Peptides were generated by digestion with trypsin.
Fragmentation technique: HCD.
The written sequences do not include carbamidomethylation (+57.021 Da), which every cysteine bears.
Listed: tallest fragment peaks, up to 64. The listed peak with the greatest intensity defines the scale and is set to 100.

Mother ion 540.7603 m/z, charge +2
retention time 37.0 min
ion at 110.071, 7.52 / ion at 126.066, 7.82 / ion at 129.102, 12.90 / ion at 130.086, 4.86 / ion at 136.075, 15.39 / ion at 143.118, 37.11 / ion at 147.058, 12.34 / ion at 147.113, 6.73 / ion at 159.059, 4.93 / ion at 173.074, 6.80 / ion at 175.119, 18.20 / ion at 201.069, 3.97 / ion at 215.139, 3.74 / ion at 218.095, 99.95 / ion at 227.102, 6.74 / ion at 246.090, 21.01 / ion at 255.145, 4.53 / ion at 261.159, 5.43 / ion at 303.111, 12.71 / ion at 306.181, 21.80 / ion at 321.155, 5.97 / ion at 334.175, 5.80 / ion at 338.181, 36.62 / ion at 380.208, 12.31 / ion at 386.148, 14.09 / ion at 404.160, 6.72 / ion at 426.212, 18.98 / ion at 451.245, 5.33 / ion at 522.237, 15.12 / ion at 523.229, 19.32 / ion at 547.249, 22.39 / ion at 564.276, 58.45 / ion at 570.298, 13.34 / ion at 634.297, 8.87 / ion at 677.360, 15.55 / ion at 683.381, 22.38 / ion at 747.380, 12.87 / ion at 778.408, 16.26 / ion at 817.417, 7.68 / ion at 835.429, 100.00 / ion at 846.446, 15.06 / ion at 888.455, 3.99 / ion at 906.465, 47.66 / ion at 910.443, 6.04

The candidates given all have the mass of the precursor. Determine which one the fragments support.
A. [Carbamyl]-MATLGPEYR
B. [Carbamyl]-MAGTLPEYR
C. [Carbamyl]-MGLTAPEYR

Chosen: B ([Carbamyl]-MAGTLPEYR). Matched fragment ions of the b and y series: 6 for A, 10 for B and 4 for C.

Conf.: very high
Fragment annotation: 175.12 = y1, 338.18 = y2, 564.28 = y4, 677.36 = y5, 778.41 = y6, 835.43 = y7, 906.47 = y8, 246.09 = b2, 303.11 = b3, 404.16 = b4, 321.16 = y2-NH3, 547.25 = y4-NH3, 817.42 = y7-H2O, 888.46 = y8-H2O, 386.15 = b4-H2O, 147.06 = a1, 218.10 = a2, 215.14 = internal-TL, 227.10 = internal-PE, 136.08 = imm(Y)